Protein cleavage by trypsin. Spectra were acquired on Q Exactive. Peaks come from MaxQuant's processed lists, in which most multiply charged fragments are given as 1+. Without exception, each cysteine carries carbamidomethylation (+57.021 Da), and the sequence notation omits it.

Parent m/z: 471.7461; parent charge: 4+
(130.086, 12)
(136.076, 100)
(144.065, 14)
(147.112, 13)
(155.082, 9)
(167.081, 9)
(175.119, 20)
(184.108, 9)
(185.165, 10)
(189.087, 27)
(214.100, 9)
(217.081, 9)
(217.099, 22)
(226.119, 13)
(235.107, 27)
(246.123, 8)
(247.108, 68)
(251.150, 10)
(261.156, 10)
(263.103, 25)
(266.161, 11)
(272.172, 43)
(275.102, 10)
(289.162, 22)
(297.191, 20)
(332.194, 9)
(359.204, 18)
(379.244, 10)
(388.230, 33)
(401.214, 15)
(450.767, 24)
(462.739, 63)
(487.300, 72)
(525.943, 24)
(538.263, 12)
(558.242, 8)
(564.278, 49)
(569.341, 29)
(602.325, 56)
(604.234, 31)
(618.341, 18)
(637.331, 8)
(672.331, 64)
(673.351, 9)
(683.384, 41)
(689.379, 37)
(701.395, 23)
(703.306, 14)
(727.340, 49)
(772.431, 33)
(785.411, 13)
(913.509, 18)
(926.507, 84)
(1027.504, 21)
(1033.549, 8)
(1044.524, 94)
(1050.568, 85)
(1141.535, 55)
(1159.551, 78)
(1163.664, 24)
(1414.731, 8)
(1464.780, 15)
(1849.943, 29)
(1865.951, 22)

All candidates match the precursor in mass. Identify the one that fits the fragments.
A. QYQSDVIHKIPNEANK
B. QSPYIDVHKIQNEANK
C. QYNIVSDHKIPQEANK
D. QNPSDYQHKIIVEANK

Option A. Match counts for b and y ions: 10 for A, 3 for B, 3 for C and 3 for D.

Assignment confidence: secure
Explained peaks:
| m/z | ion |
|---|---|
| 130.086 | y1-NH3 |
| 136.076 | Imm-Y |
| 147.112 | y1 |
| 261.156 | y2 |
| 275.102 | b2-NH3 |
| 332.194 | y3 |
| 379.244 | int. IHK |
| 604.234 | b5-H2O |
| 672.331 | y6 |
| 689.379 | y12(2+) |
| 703.306 | b6-H2O |
| 785.411 | y7 |
| 913.509 | y8 |
| 1033.549 | y9-NH3 |
| 1050.568 | y9 |
| 1163.664 | y10 |
| 1464.780 | y13 |